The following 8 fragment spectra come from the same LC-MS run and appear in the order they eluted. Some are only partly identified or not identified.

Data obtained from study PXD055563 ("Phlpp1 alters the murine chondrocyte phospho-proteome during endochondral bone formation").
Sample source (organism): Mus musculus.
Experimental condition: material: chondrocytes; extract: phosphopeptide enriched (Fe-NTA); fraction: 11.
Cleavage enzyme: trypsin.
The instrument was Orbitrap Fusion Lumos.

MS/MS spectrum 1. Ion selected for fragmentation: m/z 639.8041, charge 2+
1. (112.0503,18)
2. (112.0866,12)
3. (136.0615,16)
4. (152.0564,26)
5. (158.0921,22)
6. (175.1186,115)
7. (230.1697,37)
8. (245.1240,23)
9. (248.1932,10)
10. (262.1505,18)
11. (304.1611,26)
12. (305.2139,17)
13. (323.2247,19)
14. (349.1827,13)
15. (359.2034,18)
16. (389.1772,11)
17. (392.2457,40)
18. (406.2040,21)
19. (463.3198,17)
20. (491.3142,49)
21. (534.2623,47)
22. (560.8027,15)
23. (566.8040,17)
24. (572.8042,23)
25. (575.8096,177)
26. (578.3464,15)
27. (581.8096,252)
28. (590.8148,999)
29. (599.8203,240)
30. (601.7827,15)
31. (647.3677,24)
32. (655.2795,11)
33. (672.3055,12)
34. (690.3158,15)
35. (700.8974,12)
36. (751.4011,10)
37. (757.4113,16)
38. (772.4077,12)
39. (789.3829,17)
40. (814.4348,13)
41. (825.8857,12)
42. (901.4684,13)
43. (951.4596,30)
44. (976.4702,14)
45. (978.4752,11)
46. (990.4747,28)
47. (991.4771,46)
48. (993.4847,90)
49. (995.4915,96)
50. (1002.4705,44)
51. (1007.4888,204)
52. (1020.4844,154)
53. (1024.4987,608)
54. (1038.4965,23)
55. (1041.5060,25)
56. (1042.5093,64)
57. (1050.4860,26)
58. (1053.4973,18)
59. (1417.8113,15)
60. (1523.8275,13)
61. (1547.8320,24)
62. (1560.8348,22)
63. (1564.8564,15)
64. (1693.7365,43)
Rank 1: [TMTpro]-SVSS[Phospho]QGSSR [near certain]
Chemical formula: C41[13C]7H85N14[15N]2O22P; Backbone bonds with an ion: 8 of 8; Protein's organism: Mus musculus
Marked peaks:
1. (112.0503,18) = ?
2. (112.0866,12) = R-NH3 immonium
3. (136.0615,16) = ?
4. (152.0564,26) = ?
5. (158.0921,22) = y1-NH3
6. (175.1186,115) = y1
7. (230.1697,37) = ?
8. (245.1240,23) = y2-NH3
9. (248.1932,10) = ?
10. (262.1505,18) = y2
11. (304.1611,26) = ?
12. (305.2139,17) = intact tag
13. (323.2247,19) = ?
14. (349.1827,13) = y3
15. (359.2034,18) = ?
16. (389.1772,11) = y4-NH3
17. (392.2457,40) = b1
18. (406.2040,21) = y4
19. (463.3198,17) = a2
20. (491.3142,49) = b2
21. (534.2623,47) = y5
22. (560.8027,15) = ?
23. (566.8040,17) = ?
24. (572.8042,23) = ?
25. (575.8096,177) = ?
26. (578.3464,15) = b3
27. (581.8096,252) = ?
28. (590.8148,999) = prec-H3PO4²⁺
29. (599.8203,240) = ?
30. (601.7827,15) = ?
31. (647.3677,24) = b4-H3PO4
32. (655.2795,11) = ?
33. (672.3055,12) = ?
34. (690.3158,15) = y7-H3PO4
35. (700.8974,12) = ?
36. (751.4011,10) = ?
37. (757.4113,16) = ?
38. (772.4077,12) = ?
39. (789.3829,17) = y8-H3PO4
40. (814.4348,13) = ?
41. (825.8857,12) = ?
42. (901.4684,13) = ?
43. (951.4596,30) = ?
44. (976.4702,14) = ?
45. (978.4752,11) = ?
46. (990.4747,28) = ?
47. (991.4771,46) = ?
48. (993.4847,90) = ?
49. (995.4915,96) = ?
50. (1002.4705,44) = ?
51. (1007.4888,204) = ?
52. (1020.4844,154) = ?
53. (1024.4987,608) = ?
54. (1038.4965,23) = ?
55. (1041.5060,25) = ?
56. (1042.5093,64) = ?
57. (1050.4860,26) = ?
58. (1053.4973,18) = ?
59. (1417.8113,15) = ?
60. (1523.8275,13) = ?
61. (1547.8320,24) = ?
62. (1560.8348,22) = ?
63. (1564.8564,15) = ?
64. (1693.7365,43) = ?

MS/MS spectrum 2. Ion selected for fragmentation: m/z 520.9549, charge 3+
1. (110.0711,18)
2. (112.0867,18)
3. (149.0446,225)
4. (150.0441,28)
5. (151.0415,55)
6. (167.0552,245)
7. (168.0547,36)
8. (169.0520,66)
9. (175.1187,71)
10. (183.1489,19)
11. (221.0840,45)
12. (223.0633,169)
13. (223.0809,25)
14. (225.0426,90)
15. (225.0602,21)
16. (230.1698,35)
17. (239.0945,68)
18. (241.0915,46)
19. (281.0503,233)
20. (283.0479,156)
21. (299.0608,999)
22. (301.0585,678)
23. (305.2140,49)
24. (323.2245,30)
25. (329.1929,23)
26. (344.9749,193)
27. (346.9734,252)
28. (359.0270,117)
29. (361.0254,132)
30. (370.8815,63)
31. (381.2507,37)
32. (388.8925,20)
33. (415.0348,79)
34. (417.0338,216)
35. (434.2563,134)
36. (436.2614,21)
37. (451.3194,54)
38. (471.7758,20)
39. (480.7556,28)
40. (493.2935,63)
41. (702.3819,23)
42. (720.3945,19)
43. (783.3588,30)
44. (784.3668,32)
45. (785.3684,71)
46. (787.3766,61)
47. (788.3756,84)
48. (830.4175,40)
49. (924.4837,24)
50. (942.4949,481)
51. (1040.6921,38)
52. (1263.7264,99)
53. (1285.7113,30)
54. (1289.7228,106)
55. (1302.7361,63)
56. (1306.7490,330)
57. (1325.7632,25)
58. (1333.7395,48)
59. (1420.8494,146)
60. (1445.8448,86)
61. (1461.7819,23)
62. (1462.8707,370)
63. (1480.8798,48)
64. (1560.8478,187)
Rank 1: [TMTpro]-RS[Phospho]GDK[TMTpro]PGR [very likely]
Chemical formula: C50[13C]14H112N17[15N]4O21P; Backbone bonds with an ion: 3 of 7; Protein's organism: Mus musculus
Marked peaks:
1. (110.0711,18) = ?
2. (112.0867,18) = R-NH3 immonium
3. (149.0446,225) = ?
4. (150.0441,28) = ?
5. (151.0415,55) = ?
6. (167.0552,245) = ?
7. (168.0547,36) = ?
8. (169.0520,66) = ?
9. (175.1187,71) = y1
10. (183.1489,19) = ?
11. (221.0840,45) = ?
12. (223.0633,169) = ?
13. (223.0809,25) = ?
14. (225.0426,90) = ?
15. (225.0602,21) = ?
16. (230.1698,35) = ?
17. (239.0945,68) = ?
18. (241.0915,46) = ?
19. (281.0503,233) = ?
20. (283.0479,156) = ?
21. (299.0608,999) = ?
22. (301.0585,678) = ?
23. (305.2140,49) = intact tag
24. (323.2245,30) = ?
25. (329.1929,23) = y3
26. (344.9749,193) = ?
27. (346.9734,252) = ?
28. (359.0270,117) = ?
29. (361.0254,132) = ?
30. (370.8815,63) = ?
31. (381.2507,37) = y4²⁺
32. (388.8925,20) = ?
33. (415.0348,79) = ?
34. (417.0338,216) = ?
35. (434.2563,134) = ?
36. (436.2614,21) = ?
37. (451.3194,54) = ?
38. (471.7758,20) = ?
39. (480.7556,28) = ?
40. (493.2935,63) = ?
41. (702.3819,23) = b4-H3PO4
42. (720.3945,19) = ?
43. (783.3588,30) = ?
44. (784.3668,32) = ?
45. (785.3684,71) = ?
46. (787.3766,61) = ?
47. (788.3756,84) = ?
48. (830.4175,40) = ?
49. (924.4837,24) = ?
50. (942.4949,481) = ?
51. (1040.6921,38) = ?
52. (1263.7264,99) = ?
53. (1285.7113,30) = ?
54. (1289.7228,106) = ?
55. (1302.7361,63) = ?
56. (1306.7490,330) = ?
57. (1325.7632,25) = ?
58. (1333.7395,48) = ?
59. (1420.8494,146) = ?
60. (1445.8448,86) = ?
61. (1461.7819,23) = ?
62. (1462.8707,370) = ?
63. (1480.8798,48) = ?
64. (1560.8478,187) = prec

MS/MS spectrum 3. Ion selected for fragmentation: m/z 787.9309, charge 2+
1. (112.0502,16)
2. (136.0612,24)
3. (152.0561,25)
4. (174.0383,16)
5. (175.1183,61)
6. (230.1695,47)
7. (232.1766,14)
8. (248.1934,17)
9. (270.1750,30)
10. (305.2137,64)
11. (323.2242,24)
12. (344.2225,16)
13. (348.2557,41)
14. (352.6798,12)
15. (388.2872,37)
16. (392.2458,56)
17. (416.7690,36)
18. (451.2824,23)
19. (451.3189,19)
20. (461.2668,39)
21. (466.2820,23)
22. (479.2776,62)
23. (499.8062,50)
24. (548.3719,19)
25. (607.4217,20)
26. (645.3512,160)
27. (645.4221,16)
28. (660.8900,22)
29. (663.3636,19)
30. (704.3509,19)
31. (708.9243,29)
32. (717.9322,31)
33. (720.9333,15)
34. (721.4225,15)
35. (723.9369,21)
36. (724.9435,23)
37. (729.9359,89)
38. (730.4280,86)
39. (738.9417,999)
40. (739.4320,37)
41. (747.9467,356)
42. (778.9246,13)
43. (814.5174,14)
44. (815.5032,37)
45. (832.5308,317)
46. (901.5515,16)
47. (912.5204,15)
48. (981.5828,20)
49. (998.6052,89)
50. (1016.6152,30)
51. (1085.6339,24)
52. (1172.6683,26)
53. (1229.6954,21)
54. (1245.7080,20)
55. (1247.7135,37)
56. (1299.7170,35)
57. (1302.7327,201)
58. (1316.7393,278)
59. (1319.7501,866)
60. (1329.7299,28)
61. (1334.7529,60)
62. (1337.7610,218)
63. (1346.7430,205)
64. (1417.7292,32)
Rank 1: [TMTpro]-SSPS[Phospho]PQK[TMTpro]R [near certain]
Chemical formula: C52[13C]14H114N15[15N]4O22P; Backbone bonds with an ion: 5 of 7; Protein's organism: Mus musculus
Marked peaks:
1. (112.0502,16) = ?
2. (136.0612,24) = ?
3. (152.0561,25) = ?
4. (174.0383,16) = ?
5. (175.1183,61) = y1
6. (230.1695,47) = ?
7. (232.1766,14) = ?
8. (248.1934,17) = ?
9. (270.1750,30) = ?
10. (305.2137,64) = intact tag
11. (323.2242,24) = ?
12. (344.2225,16) = ?
13. (348.2557,41) = ?
14. (352.6798,12) = ?
15. (388.2872,37) = ?
16. (392.2458,56) = b1
17. (416.7690,36) = y4²⁺
18. (451.2824,23) = a2
19. (451.3189,19) = ?
20. (461.2668,39) = b2-H2O
21. (466.2820,23) = ?
22. (479.2776,62) = b2
23. (499.8062,50) = y6-H3PO4²⁺
24. (548.3719,19) = ?
25. (607.4217,20) = y2
26. (645.3512,160) = b4-H3PO4
27. (645.4221,16) = ?
28. (660.8900,22) = ?
29. (663.3636,19) = ?
30. (704.3509,19) = ?
31. (708.9243,29) = ?
32. (717.9322,31) = ?
33. (720.9333,15) = ?
34. (721.4225,15) = ?
35. (723.9369,21) = ?
36. (724.9435,23) = ?
37. (729.9359,89) = ?
38. (730.4280,86) = ?
39. (738.9417,999) = prec-H3PO4²⁺
40. (739.4320,37) = ?
41. (747.9467,356) = ?
42. (778.9246,13) = prec-H2O²⁺
43. (814.5174,14) = y4-H2O
44. (815.5032,37) = y4-NH3
45. (832.5308,317) = y4
46. (901.5515,16) = y5-H3PO4
47. (912.5204,15) = ?
48. (981.5828,20) = ?
49. (998.6052,89) = y6-H3PO4
50. (1016.6152,30) = ?
51. (1085.6339,24) = y7-H3PO4
52. (1172.6683,26) = ?
53. (1229.6954,21) = ?
54. (1245.7080,20) = ?
55. (1247.7135,37) = ?
56. (1299.7170,35) = ?
57. (1302.7327,201) = ?
58. (1316.7393,278) = ?
59. (1319.7501,866) = ?
60. (1329.7299,28) = ?
61. (1334.7529,60) = ?
62. (1337.7610,218) = ?
63. (1346.7430,205) = ?
64. (1417.7292,32) = ?

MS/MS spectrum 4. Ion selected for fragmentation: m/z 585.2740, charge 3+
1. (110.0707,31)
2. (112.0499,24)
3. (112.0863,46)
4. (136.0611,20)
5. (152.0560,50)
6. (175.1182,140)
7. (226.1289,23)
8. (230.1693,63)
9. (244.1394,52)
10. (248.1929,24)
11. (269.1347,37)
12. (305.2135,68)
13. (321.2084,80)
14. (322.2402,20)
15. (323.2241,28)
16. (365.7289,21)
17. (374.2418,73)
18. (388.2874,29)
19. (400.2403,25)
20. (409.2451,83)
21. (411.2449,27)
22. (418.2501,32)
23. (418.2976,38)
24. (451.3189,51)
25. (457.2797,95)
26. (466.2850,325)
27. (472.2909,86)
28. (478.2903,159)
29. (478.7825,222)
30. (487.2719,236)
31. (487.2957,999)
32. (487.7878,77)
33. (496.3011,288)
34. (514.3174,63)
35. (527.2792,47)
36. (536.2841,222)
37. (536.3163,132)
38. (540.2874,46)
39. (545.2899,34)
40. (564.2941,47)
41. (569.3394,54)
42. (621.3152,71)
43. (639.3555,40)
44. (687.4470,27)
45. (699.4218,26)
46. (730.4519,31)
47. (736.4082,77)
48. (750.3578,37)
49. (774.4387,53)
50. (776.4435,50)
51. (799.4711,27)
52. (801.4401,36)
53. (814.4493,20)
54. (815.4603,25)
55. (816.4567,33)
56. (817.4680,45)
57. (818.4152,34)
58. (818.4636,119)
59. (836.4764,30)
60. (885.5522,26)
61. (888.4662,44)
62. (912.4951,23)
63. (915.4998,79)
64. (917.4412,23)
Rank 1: [TMTpro]-SGDGEST[Phospho]PVEHVR [toss-up]; alternatively [TMTpro]-SGDGES[Phospho]TPVEHVR [toss-up]
Protein's organism: Mus musculus
Marked peaks, taking the likeliest candidate:
1. (110.0707,31) = H immonium
2. (112.0499,24) = ?
3. (112.0863,46) = R-NH3 immonium
4. (136.0611,20) = ?
5. (152.0560,50) = ?
6. (175.1182,140) = y1
7. (226.1289,23) = ?
8. (230.1693,63) = ?
9. (244.1394,52) = ?
10. (248.1929,24) = ?
11. (269.1347,37) = ?
12. (305.2135,68) = intact tag
13. (321.2084,80) = ?
14. (322.2402,20) = ?
15. (323.2241,28) = ?
16. (365.7289,21) = ?
17. (374.2418,73) = ?
18. (388.2874,29) = ?
19. (400.2403,25) = ?
20. (409.2451,83) = ?
21. (411.2449,27) = y3
22. (418.2501,32) = ?
23. (418.2976,38) = ?
24. (451.3189,51) = ?
25. (457.2797,95) = ?
26. (466.2850,325) = ?
27. (472.2909,86) = ?
28. (478.2903,159) = ?
29. (478.7825,222) = ?
30. (487.2719,236) = ?
31. (487.2957,999) = ?
32. (487.7878,77) = ?
33. (496.3011,288) = ?
34. (514.3174,63) = ?
35. (527.2792,47) = ?
36. (536.2841,222) = ?
37. (536.3163,132) = ?
38. (540.2874,46) = y4
39. (545.2899,34) = ?
40. (564.2941,47) = b3
41. (569.3394,54) = ?
42. (621.3152,71) = b4
43. (639.3555,40) = y5
44. (687.4470,27) = ?
45. (699.4218,26) = ?
46. (730.4519,31) = ?
47. (736.4082,77) = y6
48. (750.3578,37) = b5
49. (774.4387,53) = ?
50. (776.4435,50) = ?
51. (799.4711,27) = ?
52. (801.4401,36) = ?
53. (814.4493,20) = ?
54. (815.4603,25) = ?
55. (816.4567,33) = ?
56. (817.4680,45) = ?
57. (818.4152,34) = ?
58. (818.4636,119) = ?
59. (836.4764,30) = ?
60. (885.5522,26) = ?
61. (888.4662,44) = ?
62. (912.4951,23) = ?
63. (915.4998,79) = ?
64. (917.4412,23) = ?

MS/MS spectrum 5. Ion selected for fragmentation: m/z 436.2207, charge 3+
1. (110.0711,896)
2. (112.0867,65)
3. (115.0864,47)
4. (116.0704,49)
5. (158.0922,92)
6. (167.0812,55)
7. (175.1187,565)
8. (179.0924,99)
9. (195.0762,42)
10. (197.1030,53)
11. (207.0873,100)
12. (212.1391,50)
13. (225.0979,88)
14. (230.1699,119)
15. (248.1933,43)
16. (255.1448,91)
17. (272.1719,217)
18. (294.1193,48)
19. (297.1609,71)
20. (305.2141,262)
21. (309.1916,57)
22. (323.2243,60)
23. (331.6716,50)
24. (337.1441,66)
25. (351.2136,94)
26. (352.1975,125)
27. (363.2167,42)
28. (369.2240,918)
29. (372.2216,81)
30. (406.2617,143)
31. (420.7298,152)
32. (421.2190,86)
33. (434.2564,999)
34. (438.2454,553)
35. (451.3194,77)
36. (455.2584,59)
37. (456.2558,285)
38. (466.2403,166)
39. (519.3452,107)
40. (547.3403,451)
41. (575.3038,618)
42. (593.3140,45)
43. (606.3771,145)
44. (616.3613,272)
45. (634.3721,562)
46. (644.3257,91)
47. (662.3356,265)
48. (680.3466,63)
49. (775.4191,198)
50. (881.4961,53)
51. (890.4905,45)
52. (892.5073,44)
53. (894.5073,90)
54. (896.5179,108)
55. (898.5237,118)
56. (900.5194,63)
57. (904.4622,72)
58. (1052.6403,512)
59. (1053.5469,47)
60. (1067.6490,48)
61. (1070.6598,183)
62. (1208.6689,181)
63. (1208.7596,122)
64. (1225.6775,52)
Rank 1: [TMTpro]-ELSHS[Phospho]PPR [near certain]
Chemical formula: C47[13C]7H89N14[15N]2O19P; Backbone bonds with an ion: 6 of 7; Protein's organism: Mus musculus
Marked peaks:
1. (110.0711,896) = H immonium
2. (112.0867,65) = R-NH3 immonium
3. (115.0864,47) = ?
4. (116.0704,49) = ?
5. (158.0922,92) = y1-NH3
6. (167.0812,55) = ?
7. (175.1187,565) = y1
8. (179.0924,99) = ?
9. (195.0762,42) = ?
10. (197.1030,53) = ?
11. (207.0873,100) = ?
12. (212.1391,50) = ?
13. (225.0979,88) = y5³⁺
14. (230.1699,119) = ?
15. (248.1933,43) = ?
16. (255.1448,91) = y2-NH3
17. (272.1719,217) = y2
18. (294.1193,48) = ?
19. (297.1609,71) = ?
20. (305.2141,262) = intact tag
21. (309.1916,57) = ?
22. (323.2243,60) = ?
23. (331.6716,50) = y6-H3PO4²⁺
24. (337.1441,66) = y5²⁺
25. (351.2136,94) = y3-H2O
26. (352.1975,125) = y3-NH3
27. (363.2167,42) = ?
28. (369.2240,918) = y3
29. (372.2216,81) = ?
30. (406.2617,143) = a1
31. (420.7298,152) = b5-H3PO4²⁺
32. (421.2190,86) = ?
33. (434.2564,999) = b1
34. (438.2454,553) = y4-H3PO4
35. (451.3194,77) = ?
36. (455.2584,59) = ?
37. (456.2558,285) = ?
38. (466.2403,166) = ?
39. (519.3452,107) = a2
40. (547.3403,451) = b2
41. (575.3038,618) = y5-H3PO4
42. (593.3140,45) = ?
43. (606.3771,145) = a3
44. (616.3613,272) = b3-H2O
45. (634.3721,562) = b3
46. (644.3257,91) = ?
47. (662.3356,265) = y6-H3PO4
48. (680.3466,63) = ?
49. (775.4191,198) = y7-H3PO4
50. (881.4961,53) = ?
51. (890.4905,45) = ?
52. (892.5073,44) = ?
53. (894.5073,90) = ?
54. (896.5179,108) = ?
55. (898.5237,118) = ?
56. (900.5194,63) = ?
57. (904.4622,72) = ?
58. (1052.6403,512) = ?
59. (1053.5469,47) = ?
60. (1067.6490,48) = ?
61. (1070.6598,183) = ?
62. (1208.6689,181) = ?
63. (1208.7596,122) = ?
64. (1225.6775,52) = ?

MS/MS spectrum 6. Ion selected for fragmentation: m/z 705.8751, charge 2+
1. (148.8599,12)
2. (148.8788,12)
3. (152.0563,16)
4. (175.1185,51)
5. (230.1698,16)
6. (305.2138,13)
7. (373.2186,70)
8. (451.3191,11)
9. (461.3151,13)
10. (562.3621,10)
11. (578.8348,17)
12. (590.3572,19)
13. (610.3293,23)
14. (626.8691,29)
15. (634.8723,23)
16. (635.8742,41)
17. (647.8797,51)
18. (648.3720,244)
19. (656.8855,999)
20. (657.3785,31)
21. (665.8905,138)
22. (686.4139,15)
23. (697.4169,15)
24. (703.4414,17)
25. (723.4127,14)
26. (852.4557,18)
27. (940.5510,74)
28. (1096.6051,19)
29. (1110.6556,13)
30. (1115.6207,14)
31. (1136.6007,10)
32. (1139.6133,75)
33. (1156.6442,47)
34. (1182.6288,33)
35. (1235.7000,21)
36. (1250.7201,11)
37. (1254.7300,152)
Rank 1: [TMTpro]-REIPAS[Phospho]PTR [near certain]
Chemical formula: C51[13C]7H101N16[15N]2O20P; Backbone bonds with an ion: 5 of 8; Protein's organism: Mus musculus
Marked peaks:
1. (148.8599,12) = ?
2. (148.8788,12) = ?
3. (152.0563,16) = ?
4. (175.1185,51) = y1
5. (230.1698,16) = ?
6. (305.2138,13) = intact tag
7. (373.2186,70) = y3
8. (451.3191,11) = ?
9. (461.3151,13) = b1
10. (562.3621,10) = a2
11. (578.8348,17) = ?
12. (590.3572,19) = b2
13. (610.3293,23) = y6-H3PO4
14. (626.8691,29) = ?
15. (634.8723,23) = ?
16. (635.8742,41) = ?
17. (647.8797,51) = ?
18. (648.3720,244) = ?
19. (656.8855,999) = prec-H3PO4²⁺
20. (657.3785,31) = ?
21. (665.8905,138) = ?
22. (686.4139,15) = b3-NH3
23. (697.4169,15) = ?
24. (703.4414,17) = b3
25. (723.4127,14) = y7-H3PO4
26. (852.4557,18) = y8-H3PO4
27. (940.5510,74) = b6-H3PO4
28. (1096.6051,19) = ?
29. (1110.6556,13) = ?
30. (1115.6207,14) = ?
31. (1136.6007,10) = ?
32. (1139.6133,75) = ?
33. (1156.6442,47) = ?
34. (1182.6288,33) = ?
35. (1235.7000,21) = ?
36. (1250.7201,11) = ?
37. (1254.7300,152) = ?

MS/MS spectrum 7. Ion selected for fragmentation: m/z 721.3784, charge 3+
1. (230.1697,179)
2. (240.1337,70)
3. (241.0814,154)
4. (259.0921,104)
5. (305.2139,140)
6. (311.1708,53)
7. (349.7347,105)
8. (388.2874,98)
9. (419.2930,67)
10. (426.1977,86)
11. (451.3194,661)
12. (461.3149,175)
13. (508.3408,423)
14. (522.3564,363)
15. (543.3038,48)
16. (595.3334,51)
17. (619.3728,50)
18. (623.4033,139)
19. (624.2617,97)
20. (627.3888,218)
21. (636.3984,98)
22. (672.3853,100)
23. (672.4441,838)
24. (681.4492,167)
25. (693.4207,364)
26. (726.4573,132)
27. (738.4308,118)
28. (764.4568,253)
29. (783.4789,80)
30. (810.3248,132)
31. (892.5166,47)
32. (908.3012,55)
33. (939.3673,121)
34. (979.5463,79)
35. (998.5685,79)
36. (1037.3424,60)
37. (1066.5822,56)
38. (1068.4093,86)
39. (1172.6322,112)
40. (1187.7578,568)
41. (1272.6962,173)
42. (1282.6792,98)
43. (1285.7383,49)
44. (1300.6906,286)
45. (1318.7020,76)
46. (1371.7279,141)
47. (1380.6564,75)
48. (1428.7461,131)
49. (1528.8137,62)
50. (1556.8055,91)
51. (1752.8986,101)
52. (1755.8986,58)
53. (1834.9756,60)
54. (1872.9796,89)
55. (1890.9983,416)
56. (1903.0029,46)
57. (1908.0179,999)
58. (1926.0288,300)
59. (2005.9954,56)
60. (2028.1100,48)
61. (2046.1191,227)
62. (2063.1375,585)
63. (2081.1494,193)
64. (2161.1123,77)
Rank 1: [TMTpro]-RPS[Phospho]VGSQSSQAGQGK[TMTpro] [toss-up]; alternatively [TMTpro]-RPSVGS[Phospho]QSSQAGQGK[TMTpro] [long shot]
Protein's organism: Mus musculus
Marked peaks, taking the likeliest candidate:
1. (230.1697,179) = ?
2. (240.1337,70) = ?
3. (241.0814,154) = ?
4. (259.0921,104) = ?
5. (305.2139,140) = intact tag
6. (311.1708,53) = ?
7. (349.7347,105) = ?
8. (388.2874,98) = ?
9. (419.2930,67) = ?
10. (426.1977,86) = ?
11. (451.3194,661) = y1
12. (461.3149,175) = b1
13. (508.3408,423) = y2
14. (522.3564,363) = ?
15. (543.3038,48) = b8-H3PO4²⁺
16. (595.3334,51) = ?
17. (619.3728,50) = y3-NH3
18. (623.4033,139) = ?
19. (624.2617,97) = ?
20. (627.3888,218) = b3-H3PO4
21. (636.3984,98) = y3
22. (672.3853,100) = ?
23. (672.4441,838) = ?
24. (681.4492,167) = ?
25. (693.4207,364) = y4
26. (726.4573,132) = b4-H3PO4
27. (738.4308,118) = ?
28. (764.4568,253) = y5
29. (783.4789,80) = b5-H3PO4
30. (810.3248,132) = ?
31. (892.5166,47) = y6
32. (908.3012,55) = ?
33. (939.3673,121) = ?
34. (979.5463,79) = y7
35. (998.5685,79) = b7-H3PO4
36. (1037.3424,60) = ?
37. (1066.5822,56) = y8
38. (1068.4093,86) = ?
39. (1172.6322,112) = b9-H3PO4
40. (1187.7578,568) = ?
41. (1272.6962,173) = ?
42. (1282.6792,98) = ?
43. (1285.7383,49) = ?
44. (1300.6906,286) = b10-H3PO4
45. (1318.7020,76) = ?
46. (1371.7279,141) = b11-H3PO4
47. (1380.6564,75) = b10-H2O
48. (1428.7461,131) = b12-H3PO4
49. (1528.8137,62) = ?
50. (1556.8055,91) = b13-H3PO4
51. (1752.8986,101) = ?
52. (1755.8986,58) = ?
53. (1834.9756,60) = ?
54. (1872.9796,89) = ?
55. (1890.9983,416) = ?
56. (1903.0029,46) = ?
57. (1908.0179,999) = ?
58. (1926.0288,300) = ?
59. (2005.9954,56) = ?
60. (2028.1100,48) = ?
61. (2046.1191,227) = ?
62. (2063.1375,585) = ?
63. (2081.1494,193) = ?
64. (2161.1123,77) = ?

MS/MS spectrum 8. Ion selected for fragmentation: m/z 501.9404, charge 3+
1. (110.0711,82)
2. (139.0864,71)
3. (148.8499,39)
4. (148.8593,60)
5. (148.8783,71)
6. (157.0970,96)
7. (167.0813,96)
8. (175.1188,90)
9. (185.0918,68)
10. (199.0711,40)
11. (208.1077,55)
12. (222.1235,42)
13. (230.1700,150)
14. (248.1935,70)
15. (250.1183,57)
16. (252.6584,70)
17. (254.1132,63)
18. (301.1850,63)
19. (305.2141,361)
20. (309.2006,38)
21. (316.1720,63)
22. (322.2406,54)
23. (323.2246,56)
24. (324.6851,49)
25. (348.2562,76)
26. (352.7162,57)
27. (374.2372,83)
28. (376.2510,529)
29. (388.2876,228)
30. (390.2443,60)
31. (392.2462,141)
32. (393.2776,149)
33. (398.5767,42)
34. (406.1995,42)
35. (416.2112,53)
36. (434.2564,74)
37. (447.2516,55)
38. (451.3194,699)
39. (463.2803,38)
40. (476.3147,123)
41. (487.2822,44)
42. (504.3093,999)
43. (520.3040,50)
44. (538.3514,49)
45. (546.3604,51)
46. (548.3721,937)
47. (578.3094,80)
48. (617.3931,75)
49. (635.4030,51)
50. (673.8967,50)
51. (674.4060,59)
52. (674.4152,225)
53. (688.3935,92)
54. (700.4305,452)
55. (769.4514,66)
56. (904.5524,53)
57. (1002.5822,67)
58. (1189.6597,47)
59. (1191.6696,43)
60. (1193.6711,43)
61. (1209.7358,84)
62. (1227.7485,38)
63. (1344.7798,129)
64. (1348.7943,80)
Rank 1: [TMTpro]-AQPSTS[Phospho]PK[TMTpro] [very likely]; alternatively [TMTpro]-AQPST[Phospho]SPK[TMTpro] [long shot]
Chemical formula: C50[13C]14H109N12[15N]4O22P; Backbone bonds with an ion: 5 of 7
Marked peaks, taking the likeliest candidate:
1. (110.0711,82) = ?
2. (139.0864,71) = ?
3. (148.8499,39) = ?
4. (148.8593,60) = ?
5. (148.8783,71) = ?
6. (157.0970,96) = int PS-CO
7. (167.0813,96) = int PS-H2O
8. (175.1188,90) = ?
9. (185.0918,68) = int PS
10. (199.0711,40) = ?
11. (208.1077,55) = ?
12. (222.1235,42) = ?
13. (230.1700,150) = ?
14. (248.1935,70) = ?
15. (250.1183,57) = ?
16. (252.6584,70) = ?
17. (254.1132,63) = ?
18. (301.1850,63) = ?
19. (305.2141,361) = intact tag
20. (309.2006,38) = y3-H3PO4²⁺
21. (316.1720,63) = ?
22. (322.2406,54) = ?
23. (323.2246,56) = ?
24. (324.6851,49) = ?
25. (348.2562,76) = a1
26. (352.7162,57) = ?
27. (374.2372,83) = ?
28. (376.2510,529) = b1
29. (388.2876,228) = ?
30. (390.2443,60) = ?
31. (392.2462,141) = ?
32. (393.2776,149) = ?
33. (398.5767,42) = ?
34. (406.1995,42) = ?
35. (416.2112,53) = ?
36. (434.2564,74) = ?
37. (447.2516,55) = ?
38. (451.3194,699) = y1
39. (463.2803,38) = ?
40. (476.3147,123) = a2
41. (487.2822,44) = b2-NH3
42. (504.3093,999) = b2
43. (520.3040,50) = ?
44. (538.3514,49) = ?
45. (546.3604,51) = ?
46. (548.3721,937) = y2
47. (578.3094,80) = ?
48. (617.3931,75) = y3-H3PO4
49. (635.4030,51) = ?
50. (673.8967,50) = ?
51. (674.4060,59) = ?
52. (674.4152,225) = ?
53. (688.3935,92) = b4
54. (700.4305,452) = ?
55. (769.4514,66) = ?
56. (904.5524,53) = ?
57. (1002.5822,67) = ?
58. (1189.6597,47) = ?
59. (1191.6696,43) = ?
60. (1193.6711,43) = ?
61. (1209.7358,84) = ?
62. (1227.7485,38) = ?
63. (1344.7798,129) = ?
64. (1348.7943,80) = ?